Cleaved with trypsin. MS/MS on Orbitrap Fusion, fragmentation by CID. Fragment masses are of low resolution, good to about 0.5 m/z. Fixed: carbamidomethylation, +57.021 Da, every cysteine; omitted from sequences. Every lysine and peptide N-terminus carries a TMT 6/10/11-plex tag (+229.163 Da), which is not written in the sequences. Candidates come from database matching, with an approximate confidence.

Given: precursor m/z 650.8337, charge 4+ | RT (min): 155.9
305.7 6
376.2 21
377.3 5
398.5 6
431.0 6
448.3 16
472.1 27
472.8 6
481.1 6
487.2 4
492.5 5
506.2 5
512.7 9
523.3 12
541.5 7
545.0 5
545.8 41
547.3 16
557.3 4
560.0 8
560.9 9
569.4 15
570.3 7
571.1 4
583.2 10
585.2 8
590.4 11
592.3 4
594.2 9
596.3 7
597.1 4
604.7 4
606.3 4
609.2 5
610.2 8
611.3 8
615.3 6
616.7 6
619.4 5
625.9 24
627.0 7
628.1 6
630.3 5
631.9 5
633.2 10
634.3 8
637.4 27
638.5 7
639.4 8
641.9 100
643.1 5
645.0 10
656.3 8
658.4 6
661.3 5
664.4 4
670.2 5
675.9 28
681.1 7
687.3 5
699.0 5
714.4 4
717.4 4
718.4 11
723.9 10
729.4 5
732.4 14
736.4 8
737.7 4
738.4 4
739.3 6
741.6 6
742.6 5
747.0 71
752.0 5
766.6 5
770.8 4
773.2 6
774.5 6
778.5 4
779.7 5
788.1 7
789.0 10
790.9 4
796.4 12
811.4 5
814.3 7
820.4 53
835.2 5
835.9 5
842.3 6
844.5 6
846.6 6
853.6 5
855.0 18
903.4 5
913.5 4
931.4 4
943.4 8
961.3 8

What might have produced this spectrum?
1. ELGEDSTFGNALIEVGESM(+15.99)K	0.99

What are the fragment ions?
[(747.0, "y12++"), (820.4, "y13++"), (675.9, "b11++"), (472.1, "b2"), (625.9, "y9++"), (376.2, "y1"), (448.3, "y6++"), (569.4, "y8++"), (732.4, "b12++"), (523.3, "y2"), (796.4, "y5"), (718.4, "y11++"), (789.0, "b13++"), (943.4, "b7-H2O"), (610.2, "y3"), (658.4, "b4"), (739.3, "y4"), (377.3, "y1 isotope")]